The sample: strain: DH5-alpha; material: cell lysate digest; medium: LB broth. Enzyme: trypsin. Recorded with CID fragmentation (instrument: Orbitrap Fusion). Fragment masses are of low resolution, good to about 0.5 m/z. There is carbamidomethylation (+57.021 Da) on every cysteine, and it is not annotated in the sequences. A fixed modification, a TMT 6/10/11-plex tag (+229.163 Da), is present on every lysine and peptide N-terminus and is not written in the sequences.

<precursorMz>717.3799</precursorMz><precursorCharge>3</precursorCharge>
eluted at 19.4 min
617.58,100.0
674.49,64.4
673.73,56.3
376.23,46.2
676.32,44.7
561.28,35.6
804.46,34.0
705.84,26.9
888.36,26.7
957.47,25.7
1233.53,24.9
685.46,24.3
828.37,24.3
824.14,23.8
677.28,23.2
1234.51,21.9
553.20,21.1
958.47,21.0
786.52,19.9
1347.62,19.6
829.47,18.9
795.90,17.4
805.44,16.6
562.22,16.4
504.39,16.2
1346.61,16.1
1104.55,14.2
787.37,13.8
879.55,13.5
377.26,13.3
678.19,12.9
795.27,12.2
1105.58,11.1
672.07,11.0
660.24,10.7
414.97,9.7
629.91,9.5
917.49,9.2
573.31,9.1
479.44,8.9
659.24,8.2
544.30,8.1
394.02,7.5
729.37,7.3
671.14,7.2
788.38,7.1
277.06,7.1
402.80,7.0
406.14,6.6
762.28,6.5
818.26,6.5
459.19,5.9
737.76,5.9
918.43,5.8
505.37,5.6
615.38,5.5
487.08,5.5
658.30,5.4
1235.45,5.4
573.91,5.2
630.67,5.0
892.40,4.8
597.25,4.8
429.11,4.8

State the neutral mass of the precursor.
Take the m/z, subtract 1.00728, multiply what remains by 3, and you get 2149.118 Da.

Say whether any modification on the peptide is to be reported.
No.

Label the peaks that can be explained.
617.58 (b9 2+), 673.73 (b10 2+), 376.23 (y1), 676.32 (y4), 561.28 (y3), 804.46 (y5), 888.36 (b14 2+), 957.47 (b7), 1233.53 (b9), 828.37 (b6), 677.28 (y4 13C), 1234.51 (b9 13C), 553.20 (b8 2+), 805.44 (y5 13C), 562.22 (y3 13C), 504.39 (y2), 1346.61 (b10), 1104.55 (b8), 377.26 (y1 13C), 795.27 (b12 2+), 1105.58 (b8 13C), 917.49 (y6), 479.44 (b7 2+), 659.24 (y4-NH3), 729.37 (b5), 402.80 (y5 2+), 737.76 (b11 2+), 918.43 (y6 13C), 505.37 (y2 13C), 615.38 (b4), 487.08 (b3), 658.30 (y4-H2O)

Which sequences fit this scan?
* AEGQNVEFEIQDGQK (confidence 0.99)

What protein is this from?
Cold shock-like protein CspC (cspC, P0A9Y8), residues 45 to 59.